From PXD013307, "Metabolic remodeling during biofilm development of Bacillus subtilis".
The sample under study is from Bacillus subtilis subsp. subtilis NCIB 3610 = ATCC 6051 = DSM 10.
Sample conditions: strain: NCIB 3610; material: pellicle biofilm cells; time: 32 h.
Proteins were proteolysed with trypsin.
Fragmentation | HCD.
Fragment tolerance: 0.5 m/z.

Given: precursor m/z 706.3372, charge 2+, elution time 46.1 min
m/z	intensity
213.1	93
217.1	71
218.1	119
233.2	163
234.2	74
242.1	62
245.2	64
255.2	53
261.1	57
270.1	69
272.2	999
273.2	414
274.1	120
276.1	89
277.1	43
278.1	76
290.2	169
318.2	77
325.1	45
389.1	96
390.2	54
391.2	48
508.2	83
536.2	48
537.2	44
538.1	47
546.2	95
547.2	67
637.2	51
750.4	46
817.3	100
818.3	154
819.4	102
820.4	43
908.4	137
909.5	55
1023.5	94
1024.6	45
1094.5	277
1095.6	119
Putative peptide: WMADGTLEYLGR (prob. 50%); or WMADGTIEYLGR (prob. 50%)
Observed mass: 1410.660 Da
Ions assigned (top candidate): 290.2 a2 | 318.2 b2 | 389.1 b3 | 508.2 y4 | 637.2 y5 | 750.4 y6 | 908.4 y8 | 909.5 y8 isotope | 1023.5 y9 | 1024.6 y9 isotope | 1094.5 y10 | 1095.6 y10 isotope